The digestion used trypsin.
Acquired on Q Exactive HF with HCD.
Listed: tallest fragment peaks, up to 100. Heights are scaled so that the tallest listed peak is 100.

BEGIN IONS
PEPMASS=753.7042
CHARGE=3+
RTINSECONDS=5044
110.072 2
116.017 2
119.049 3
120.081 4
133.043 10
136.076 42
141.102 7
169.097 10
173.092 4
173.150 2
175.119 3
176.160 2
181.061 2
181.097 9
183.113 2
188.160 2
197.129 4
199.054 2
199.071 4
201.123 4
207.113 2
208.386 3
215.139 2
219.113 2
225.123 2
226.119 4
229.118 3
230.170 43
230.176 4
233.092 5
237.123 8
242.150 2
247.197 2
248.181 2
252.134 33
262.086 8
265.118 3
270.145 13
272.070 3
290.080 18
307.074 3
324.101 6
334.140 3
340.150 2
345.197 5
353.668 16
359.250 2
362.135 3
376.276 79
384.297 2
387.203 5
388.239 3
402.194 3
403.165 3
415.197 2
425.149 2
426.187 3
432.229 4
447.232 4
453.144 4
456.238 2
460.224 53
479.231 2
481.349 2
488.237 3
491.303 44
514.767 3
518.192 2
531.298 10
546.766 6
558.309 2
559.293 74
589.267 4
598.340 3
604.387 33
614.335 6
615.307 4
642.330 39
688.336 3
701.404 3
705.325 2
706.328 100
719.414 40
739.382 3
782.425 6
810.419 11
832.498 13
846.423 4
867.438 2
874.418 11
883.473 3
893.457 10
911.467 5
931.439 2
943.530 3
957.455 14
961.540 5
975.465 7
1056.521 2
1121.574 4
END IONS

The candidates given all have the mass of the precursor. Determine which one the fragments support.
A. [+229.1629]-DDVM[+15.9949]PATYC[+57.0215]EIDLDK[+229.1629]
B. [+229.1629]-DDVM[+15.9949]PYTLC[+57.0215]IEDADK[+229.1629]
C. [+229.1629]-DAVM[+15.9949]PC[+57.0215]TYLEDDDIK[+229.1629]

The answer is A, [+229.1629]-DDVM[+15.9949]PATYC[+57.0215]EIDLDK[+229.1629].

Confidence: very strong
Interpreted peaks:
ion	m/z
y1+ +K[+229.1629]	376.276
y2+ +D	491.303
y3+ +L	604.387
y4+ +D	719.414
y5+ +I	832.498
y6+ +E	961.540
y7+ +C[+57.0215]	1121.574
b1+ +[+229.1629]-D	345.197
b2+ +D	460.224
b3+ +V	559.293
b4+ +M[+15.9949]	706.328
b6+ +PA	874.418
b7+ +T	975.465
y1-NH3+	359.250
y4-H2O+	701.404
y6-H2O+	943.530
b4-CH4SO+	642.330
b5-CH4SO+	739.382
b6-CH4SO+	810.419
b7-CH4SO+	911.467
b7-H2O+	957.455
a2+	432.229
a3+	531.298
a6+	846.423
PA-CO internal	141.102
PA internal	169.097
AT internal	173.092
ID-CO internal	201.123
ID internal	229.118
TY-CO internal	237.123
PAT-H2O internal	252.134
C[+57.0215]E-CO internal	262.086
TY internal	265.118
PAT internal	270.145
C[+57.0215]E-H2O internal	272.070
C[+57.0215]E internal	290.080
YC[+57.0215] internal	324.101
C[+57.0215]EI internal	403.165
TYC[+57.0215] internal	425.149
YC[+57.0215]E internal	453.144
C[+57.0215]EID internal	518.192
C(cam) immonium	133.043
Y immonium	136.076
cleaved tag	230.170